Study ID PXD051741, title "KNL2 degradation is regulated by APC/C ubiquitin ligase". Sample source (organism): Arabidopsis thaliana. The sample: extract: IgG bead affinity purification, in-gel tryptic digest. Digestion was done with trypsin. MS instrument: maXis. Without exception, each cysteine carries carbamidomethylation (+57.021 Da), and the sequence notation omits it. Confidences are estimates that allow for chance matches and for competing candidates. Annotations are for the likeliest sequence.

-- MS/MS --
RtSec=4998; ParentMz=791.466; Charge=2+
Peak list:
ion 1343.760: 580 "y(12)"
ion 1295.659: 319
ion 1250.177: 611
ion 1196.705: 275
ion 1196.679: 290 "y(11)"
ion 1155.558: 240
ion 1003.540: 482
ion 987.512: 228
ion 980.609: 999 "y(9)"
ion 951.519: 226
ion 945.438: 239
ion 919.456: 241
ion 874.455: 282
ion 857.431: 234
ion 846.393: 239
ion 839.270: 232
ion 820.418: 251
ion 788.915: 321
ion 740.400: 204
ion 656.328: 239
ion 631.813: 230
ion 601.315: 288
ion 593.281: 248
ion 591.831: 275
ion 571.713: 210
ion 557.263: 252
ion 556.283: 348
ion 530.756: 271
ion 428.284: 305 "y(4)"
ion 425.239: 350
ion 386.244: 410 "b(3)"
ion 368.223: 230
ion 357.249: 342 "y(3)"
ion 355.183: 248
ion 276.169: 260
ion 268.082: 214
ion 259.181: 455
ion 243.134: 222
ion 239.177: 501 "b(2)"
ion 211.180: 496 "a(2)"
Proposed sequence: (+26.02)-LVFTDPIQTLAPIK [0.40]
Observed mass: 1580.917 Da